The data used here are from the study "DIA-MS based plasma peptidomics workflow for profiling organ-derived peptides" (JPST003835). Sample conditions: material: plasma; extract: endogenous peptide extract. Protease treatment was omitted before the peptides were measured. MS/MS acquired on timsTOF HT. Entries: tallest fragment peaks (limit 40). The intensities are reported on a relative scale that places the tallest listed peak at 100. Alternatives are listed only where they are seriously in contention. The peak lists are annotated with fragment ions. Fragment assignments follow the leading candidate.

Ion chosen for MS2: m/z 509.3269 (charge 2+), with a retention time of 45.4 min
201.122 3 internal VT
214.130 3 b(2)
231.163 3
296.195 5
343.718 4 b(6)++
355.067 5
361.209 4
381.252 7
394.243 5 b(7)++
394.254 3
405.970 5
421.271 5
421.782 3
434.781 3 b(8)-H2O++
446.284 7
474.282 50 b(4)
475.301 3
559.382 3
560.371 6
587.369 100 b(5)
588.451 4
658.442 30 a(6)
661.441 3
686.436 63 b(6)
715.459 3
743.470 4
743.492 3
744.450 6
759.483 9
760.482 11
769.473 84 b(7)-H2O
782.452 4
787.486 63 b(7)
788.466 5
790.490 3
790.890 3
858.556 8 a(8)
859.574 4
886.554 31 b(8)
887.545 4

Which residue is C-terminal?
Leucine or isoleucine, written L/I.

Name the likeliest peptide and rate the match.
RGFILVTVL [0.99]

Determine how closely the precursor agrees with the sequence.
Theoretical m/z = 509.3264, thus error = +1.0 ppm.

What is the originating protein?
Indoleamine 2,3-dioxygenase 2 (Ido2, Q8R0V5), residues 165 to 173.

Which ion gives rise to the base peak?
The identity of the m/z 587.369 peak is b(5): the first 5 residues (RGFIL), charge 1+.

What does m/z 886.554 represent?
m/z 886.554 is labelled b(8), which refers to the first 8 residues (RGFILVTV), charge 1+.